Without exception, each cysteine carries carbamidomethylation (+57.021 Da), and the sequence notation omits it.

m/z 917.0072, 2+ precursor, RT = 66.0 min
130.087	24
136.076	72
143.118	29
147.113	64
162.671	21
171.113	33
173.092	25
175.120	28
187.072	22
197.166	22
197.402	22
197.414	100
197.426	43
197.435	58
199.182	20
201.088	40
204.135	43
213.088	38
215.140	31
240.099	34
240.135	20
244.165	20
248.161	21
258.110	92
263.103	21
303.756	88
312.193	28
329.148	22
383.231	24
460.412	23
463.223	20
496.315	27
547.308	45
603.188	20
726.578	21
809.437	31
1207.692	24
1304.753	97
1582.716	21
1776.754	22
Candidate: VAEQTPLTALYVAN[Deamidated]LTK [80%]; or anything else [20%]
Measured neutral mass: 1832.000 Da
Annotated peaks:
147.113  y1
248.161  y2
547.308  y5
809.437  y7
1207.692  y11
1304.753  y12
171.113  b2
130.087  y1-NH3
143.118  a2
312.193  internal-TPL
329.148  internal-AEQ
383.231  internal-PLTA
496.315  internal-PLTAL
136.076  imm(Y)

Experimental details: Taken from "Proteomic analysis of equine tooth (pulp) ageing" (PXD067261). The sample is from Equus caballus. Sample conditions: material: dental pulp of cheek tooth; extract: guanidine hydrochloride extract. Digested with trypsin. Instrument = Q Exactive HF.